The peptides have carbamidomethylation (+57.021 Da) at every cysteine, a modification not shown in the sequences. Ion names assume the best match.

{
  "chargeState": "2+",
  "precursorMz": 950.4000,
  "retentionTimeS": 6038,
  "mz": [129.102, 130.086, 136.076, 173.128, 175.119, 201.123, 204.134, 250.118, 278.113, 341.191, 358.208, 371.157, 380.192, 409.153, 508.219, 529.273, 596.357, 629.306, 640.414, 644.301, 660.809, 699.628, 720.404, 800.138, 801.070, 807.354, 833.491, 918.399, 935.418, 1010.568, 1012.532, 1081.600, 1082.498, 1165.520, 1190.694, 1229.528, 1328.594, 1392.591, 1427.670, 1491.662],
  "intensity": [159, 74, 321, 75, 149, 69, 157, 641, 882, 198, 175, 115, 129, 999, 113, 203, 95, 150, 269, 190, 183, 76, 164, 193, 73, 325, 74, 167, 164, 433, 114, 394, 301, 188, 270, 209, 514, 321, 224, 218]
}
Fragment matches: 129.102 y1-H2O | 130.086 y1-NH3 | 136.076 imm Y | 204.134 y2 | 250.118 a2 | 278.113 b2 | 341.191 y3 | 409.153 b3 | 508.219 b4 | 529.273 y5 | 644.301 y6 | 807.354 y7 | 918.399 y8-NH3 | 935.418 y8 | 1082.498 y9 | 1165.520 y10-CH4SO | 1229.528 y10 | 1328.594 y11-CH4SO | 1392.591 y11 | 1491.662 y12
Best candidate: NYMVYM(+15.99)FQYDSTHGK [near certain]
Molecular formula: C85H118N20O26S2
Protein match: Glyceraldehyde-3-phosphate dehydrogenase (GAPDH, P04406)
Protein positions: 41-55
Measured neutral mass: 1898.785 Da

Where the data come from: The specimen is from Homo sapiens. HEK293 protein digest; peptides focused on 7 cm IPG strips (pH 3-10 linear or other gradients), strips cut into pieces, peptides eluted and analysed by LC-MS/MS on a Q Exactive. Fragmentation method: HCD.